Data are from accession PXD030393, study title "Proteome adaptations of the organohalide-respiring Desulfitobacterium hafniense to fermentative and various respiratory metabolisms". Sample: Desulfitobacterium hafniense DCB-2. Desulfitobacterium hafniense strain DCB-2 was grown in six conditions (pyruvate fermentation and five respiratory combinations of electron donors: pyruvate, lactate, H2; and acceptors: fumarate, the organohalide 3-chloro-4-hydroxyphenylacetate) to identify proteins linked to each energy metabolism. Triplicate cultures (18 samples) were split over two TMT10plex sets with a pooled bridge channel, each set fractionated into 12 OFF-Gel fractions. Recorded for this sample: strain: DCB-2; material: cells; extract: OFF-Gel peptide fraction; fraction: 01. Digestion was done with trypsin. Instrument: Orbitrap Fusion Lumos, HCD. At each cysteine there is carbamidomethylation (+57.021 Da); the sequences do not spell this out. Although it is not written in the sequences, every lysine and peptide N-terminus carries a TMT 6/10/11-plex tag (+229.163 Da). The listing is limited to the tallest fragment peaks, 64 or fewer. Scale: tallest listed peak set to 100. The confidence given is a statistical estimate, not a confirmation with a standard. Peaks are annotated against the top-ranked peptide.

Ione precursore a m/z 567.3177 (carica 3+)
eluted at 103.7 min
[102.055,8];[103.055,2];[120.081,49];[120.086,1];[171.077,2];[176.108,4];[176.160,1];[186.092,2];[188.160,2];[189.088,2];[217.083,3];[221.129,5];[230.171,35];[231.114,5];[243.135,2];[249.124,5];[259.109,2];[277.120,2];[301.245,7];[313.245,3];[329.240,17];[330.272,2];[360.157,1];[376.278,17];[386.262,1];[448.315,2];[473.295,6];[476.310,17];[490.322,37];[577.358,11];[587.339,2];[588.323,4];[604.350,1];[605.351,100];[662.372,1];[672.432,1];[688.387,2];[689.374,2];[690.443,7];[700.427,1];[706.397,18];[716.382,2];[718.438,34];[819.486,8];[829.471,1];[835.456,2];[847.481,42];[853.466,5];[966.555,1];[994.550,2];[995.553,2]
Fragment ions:
  376.28 y1+ +K
  490.32 y2+ +N
  706.40 y4+ +TD
  853.47 y5+ +F
  329.24 b1+ +V
  476.31 b2+ +F
  605.35 b3+ +E
  718.44 b4+ +L
  847.48 b5+ +E
  994.55 b6+ +F
  473.30 y2-NH3+
  588.32 y3-NH3+
  688.39 y4-H2O+
  689.37 y4-NH3+
  835.46 y5-H2O+
  587.34 b3-H2O+
  700.43 b4-H2O+
  829.47 b5-H2O+
  301.25 a1+
  448.32 a2+
  577.36 a3+
  690.44 a4+
  819.49 a5+
  966.56 a6+
  189.09 int TD-CO
  217.08 int TD
  221.13 int FT-CO
  231.11 int FT-H2O
  243.14 int EL
  249.12 int FT
  259.11 int FE-H2O
  277.12 int FE
  102.06 E immonium
  120.08 F immonium
  230.17 tag ion
  995.55 b6+ isotope
Proposed sequence: VFELEFTDNK
Certainty: 99%
Error: +4.6 ppm
Protein: DUF4317 family protein (Dhaf_2494, B8FUA8)
Location: 72-81
Measured neutral mass: 1698.931 Da